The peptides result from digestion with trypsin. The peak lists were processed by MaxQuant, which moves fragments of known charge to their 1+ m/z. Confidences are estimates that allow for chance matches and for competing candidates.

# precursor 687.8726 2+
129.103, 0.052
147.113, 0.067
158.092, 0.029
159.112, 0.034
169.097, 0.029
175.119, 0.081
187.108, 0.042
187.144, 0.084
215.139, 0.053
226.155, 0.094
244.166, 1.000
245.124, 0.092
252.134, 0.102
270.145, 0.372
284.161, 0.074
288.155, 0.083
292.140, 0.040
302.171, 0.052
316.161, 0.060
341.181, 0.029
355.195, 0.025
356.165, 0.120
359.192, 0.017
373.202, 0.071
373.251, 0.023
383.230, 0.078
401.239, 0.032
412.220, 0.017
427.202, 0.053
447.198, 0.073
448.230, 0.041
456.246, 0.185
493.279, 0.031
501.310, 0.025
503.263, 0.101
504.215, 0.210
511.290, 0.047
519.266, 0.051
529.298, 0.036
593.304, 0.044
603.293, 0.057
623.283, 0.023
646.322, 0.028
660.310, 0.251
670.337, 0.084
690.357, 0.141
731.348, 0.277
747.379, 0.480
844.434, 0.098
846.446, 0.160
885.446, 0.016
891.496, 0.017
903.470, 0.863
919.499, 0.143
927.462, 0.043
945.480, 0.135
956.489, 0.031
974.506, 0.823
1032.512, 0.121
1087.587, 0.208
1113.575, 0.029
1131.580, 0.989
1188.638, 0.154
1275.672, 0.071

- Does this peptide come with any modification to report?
  No, there is none to report.

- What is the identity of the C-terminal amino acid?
  K (lysine).

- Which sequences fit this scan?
  1) VSTLAGVGPHPDPK 99%

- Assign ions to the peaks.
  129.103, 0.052 y1-H2O
147.113, 0.067 y1
158.092, 0.029 unassigned
159.112, 0.034 a2
169.097, 0.029 b2-H2O
175.119, 0.081 unassigned
187.108, 0.042 b2
187.144, 0.084 internal TL-CO
215.139, 0.053 internal TL
226.155, 0.094 y2-H2O
244.166, 1.000 y2
245.124, 0.092 unassigned
252.134, 0.102 unassigned
270.145, 0.372 b3-H2O
284.161, 0.074 internal STL-H2O
288.155, 0.083 b3
292.140, 0.040 internal GPH
302.171, 0.052 internal STL
316.161, 0.060 unassigned
341.181, 0.029 y3-H2O
355.195, 0.025 unassigned
356.165, 0.120 unassigned
359.192, 0.017 y3
373.202, 0.071 unassigned
373.251, 0.023 unassigned
383.230, 0.078 b4-H2O
401.239, 0.032 b4
412.220, 0.017 unassigned
427.202, 0.053 unassigned
447.198, 0.073 internal PHPD
448.230, 0.041 unassigned
456.246, 0.185 y4
493.279, 0.031 unassigned
501.310, 0.025 unassigned
503.263, 0.101 unassigned
504.215, 0.210 unassigned
511.290, 0.047 b6-H2O
519.266, 0.051 unassigned
529.298, 0.036 b6
593.304, 0.044 y5
603.293, 0.057 unassigned
623.283, 0.023 unassigned
646.322, 0.028 unassigned
660.310, 0.251 unassigned
670.337, 0.084 unassigned
690.357, 0.141 y6
731.348, 0.277 unassigned
747.379, 0.480 y7
844.434, 0.098 unassigned
846.446, 0.160 y8
885.446, 0.016 unassigned
891.496, 0.017 unassigned
903.470, 0.863 y9
919.499, 0.143 b10
927.462, 0.043 unassigned
945.480, 0.135 unassigned
956.489, 0.031 y10-H2O
974.506, 0.823 y10
1032.512, 0.121 unassigned
1087.587, 0.208 y11
1113.575, 0.029 b12-H2O
1131.580, 0.989 b12
1188.638, 0.154 y12
1275.672, 0.071 y13

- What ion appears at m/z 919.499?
  What appears at m/z 919.499 is b10, namely the first 10 residues (VSTLAGVGPH), charge 1+.